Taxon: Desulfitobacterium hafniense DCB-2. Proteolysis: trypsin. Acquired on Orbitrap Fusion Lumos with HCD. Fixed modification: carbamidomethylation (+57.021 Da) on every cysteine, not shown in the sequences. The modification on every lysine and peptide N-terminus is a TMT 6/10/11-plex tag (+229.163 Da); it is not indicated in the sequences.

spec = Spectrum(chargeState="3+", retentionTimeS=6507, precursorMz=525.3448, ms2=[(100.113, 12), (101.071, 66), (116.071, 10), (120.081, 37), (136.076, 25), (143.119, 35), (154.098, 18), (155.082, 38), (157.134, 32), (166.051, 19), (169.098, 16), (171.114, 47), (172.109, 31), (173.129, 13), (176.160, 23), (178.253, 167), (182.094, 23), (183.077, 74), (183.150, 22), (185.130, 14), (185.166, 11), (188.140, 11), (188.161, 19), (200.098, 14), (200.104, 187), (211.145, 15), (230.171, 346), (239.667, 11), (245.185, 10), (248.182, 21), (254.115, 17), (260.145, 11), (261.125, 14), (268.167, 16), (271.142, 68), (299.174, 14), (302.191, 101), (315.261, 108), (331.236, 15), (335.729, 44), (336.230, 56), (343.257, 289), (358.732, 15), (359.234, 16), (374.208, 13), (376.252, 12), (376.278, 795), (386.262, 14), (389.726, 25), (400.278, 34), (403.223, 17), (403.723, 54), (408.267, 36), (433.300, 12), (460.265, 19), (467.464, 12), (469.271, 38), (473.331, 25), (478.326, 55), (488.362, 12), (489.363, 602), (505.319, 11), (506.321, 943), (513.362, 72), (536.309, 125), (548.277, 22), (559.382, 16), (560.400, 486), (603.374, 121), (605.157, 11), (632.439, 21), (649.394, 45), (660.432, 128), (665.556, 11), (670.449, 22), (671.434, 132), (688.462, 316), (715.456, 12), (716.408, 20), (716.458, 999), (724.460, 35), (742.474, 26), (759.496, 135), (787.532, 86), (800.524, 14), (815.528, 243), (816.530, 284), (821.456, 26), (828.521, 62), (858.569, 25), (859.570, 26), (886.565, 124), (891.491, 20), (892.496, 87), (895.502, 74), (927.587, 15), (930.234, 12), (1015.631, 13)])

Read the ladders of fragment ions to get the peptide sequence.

Precursor (3+) at m/z 525.3448: neutral mass 1573.013 Da.

With water plus a proton (19.018) as the starting point, the y ladder from the C-terminus reads:
y1 376.278: +357.260 = K(+229.16)
y2 489.363: +113.085 = L/I
y3 560.400: +71.037 = A
y4 688.462: +128.062 = Q
y5 759.496: +71.034 = A
y6 858.569: +99.073 = V
Going from the last y ion to the whole peptide (MH+): 715.45 = possibly E + K(+229.16), after taking off the terminal +229.16

Here is the b series, read from the N-terminus and starting from a proton (1.007):
b1 343.257: +342.250 = L/I with the terminal +229.16
b2 506.321: +163.064 = Y
b3 603.374: +97.053 = P
b4 716.458: +113.084 = L/I
b5 815.528: +99.070 = V
b6 886.565: +71.037 = A

For the matched peptide, LYPLVAQAIK, the calculated mass is 1573.001 Da. The mass differences alone cannot distinguish L from I.

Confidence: 99%
Explained peaks: 716.46 -> b4, 506.32 -> b2, 376.28 -> y1, 489.36 -> y2, 560.40 -> y3, 230.17 -> cleaved tag, 688.46 -> y4, 343.26 -> b1, 815.53 -> b5, 200.10 -> int. AQ, 759.50 -> y5, 671.43 -> y4-NH3, 886.57 -> b6, 603.37 -> b3, 315.26 -> a1, 787.53 -> a5, 271.14 -> int. AQA, 101.07 -> imm Q, 478.33 -> a2, 171.11 -> int. VA, 143.12 -> int. VA-CO, 157.13 -> int. AI-CO, 172.11 -> int. AQ-CO, 859.57 -> y6 isotope, 742.47 -> y5-NH3, 136.08 -> imm Y, 858.57 -> y6, 670.45 -> y4-H2O, 183.15 -> int. PL-CO, 211.15 -> int. PL, 299.17 -> int. VAQ, 261.13 -> int. YP, 185.13 -> int. AI, 374.21 -> int. YPL, 245.19 -> y2++